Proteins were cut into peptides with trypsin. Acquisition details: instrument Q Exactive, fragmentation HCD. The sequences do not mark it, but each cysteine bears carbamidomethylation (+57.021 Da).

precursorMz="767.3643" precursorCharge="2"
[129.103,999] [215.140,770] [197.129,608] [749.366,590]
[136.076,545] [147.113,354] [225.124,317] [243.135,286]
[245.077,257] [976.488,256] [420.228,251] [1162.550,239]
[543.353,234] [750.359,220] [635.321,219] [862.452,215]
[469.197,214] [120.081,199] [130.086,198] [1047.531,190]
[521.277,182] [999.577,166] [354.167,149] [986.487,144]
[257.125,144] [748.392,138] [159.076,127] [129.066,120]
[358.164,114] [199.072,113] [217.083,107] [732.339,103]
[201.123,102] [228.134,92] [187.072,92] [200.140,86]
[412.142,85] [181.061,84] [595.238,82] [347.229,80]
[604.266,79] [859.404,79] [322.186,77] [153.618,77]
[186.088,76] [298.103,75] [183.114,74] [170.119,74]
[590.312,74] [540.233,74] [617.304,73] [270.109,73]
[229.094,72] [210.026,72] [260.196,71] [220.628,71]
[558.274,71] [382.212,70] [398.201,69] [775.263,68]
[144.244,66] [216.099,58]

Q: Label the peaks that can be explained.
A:
129.103 y1-18
130.086 y1-17
147.113 y1
159.076 int DA-28
186.088 int AN
187.072 int DA
200.140 int NI-28
215.140 a2
216.099 int NT
217.083 int ED-28
225.124 b2-18
228.134 int NI
229.094 int NN
243.135 b2
245.077 int ED
260.196 y2
354.167 b3-18
358.164 int LED
420.228 y3
469.197 b4-18
521.277 y4
540.233 b5-18
617.304 y5-18
635.321 y5
732.339 y6-17
749.366 y6
862.452 y7
976.488 y8
1047.531 y9
1162.550 y10

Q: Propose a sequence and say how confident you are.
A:
1. ELEDANINNTCLK (0.99)

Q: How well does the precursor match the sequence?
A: The mass error is 0.0 ppm, as the calculated m/z is 767.3643.

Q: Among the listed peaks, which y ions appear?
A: y1, y2, y3, y4, y5, y6, y7, y8, y9 and y10.

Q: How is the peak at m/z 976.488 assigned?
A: Peak m/z 976.488 -> y8: the last 8 residues (NINNTCLK), charge 1+.

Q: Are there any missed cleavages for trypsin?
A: No, none.